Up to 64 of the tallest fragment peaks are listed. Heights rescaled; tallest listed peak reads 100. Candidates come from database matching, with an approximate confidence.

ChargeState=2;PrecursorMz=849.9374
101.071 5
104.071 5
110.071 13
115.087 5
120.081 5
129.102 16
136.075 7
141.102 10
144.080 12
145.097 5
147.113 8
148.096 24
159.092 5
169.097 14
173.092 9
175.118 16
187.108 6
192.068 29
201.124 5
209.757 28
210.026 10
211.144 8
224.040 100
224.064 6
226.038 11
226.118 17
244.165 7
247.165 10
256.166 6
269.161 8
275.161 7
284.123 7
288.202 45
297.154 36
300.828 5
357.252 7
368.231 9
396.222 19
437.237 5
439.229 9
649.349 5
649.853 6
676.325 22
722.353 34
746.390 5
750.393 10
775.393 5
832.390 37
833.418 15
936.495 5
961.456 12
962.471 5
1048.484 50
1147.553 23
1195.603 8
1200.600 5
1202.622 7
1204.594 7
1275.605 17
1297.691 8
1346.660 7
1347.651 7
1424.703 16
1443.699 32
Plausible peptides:
1. AAIPAGAVSEGVGESDIR (99%)
Formula: C71H119N21O27; Theoretical neutral mass: 1697.8584 Da; Mass error: +1.1 ppm; Matched intensity: 38%; Bond coverage: 10 of 17; Termini: one end was not made by the enzyme
Annotated peaks: [(115.087, "a2"), (175.118, "y1"), (226.118, "PAG internal"), (256.166, "b3"), (288.202, "y2"), (297.154, "PAGA internal"), (396.222, "PAGAV internal"), (676.325, "y6"), (722.353, "y15(2+)"), (775.393, "y7"), (961.456, "y9"), (1048.484, "y10"), (1147.553, "y11"), (1275.605, "y13"), (1346.660, "y14"), (1443.699, "y15")]

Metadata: Proteins were proteolysed with trypsin. For these measurements the instrument was Q Exactive HF.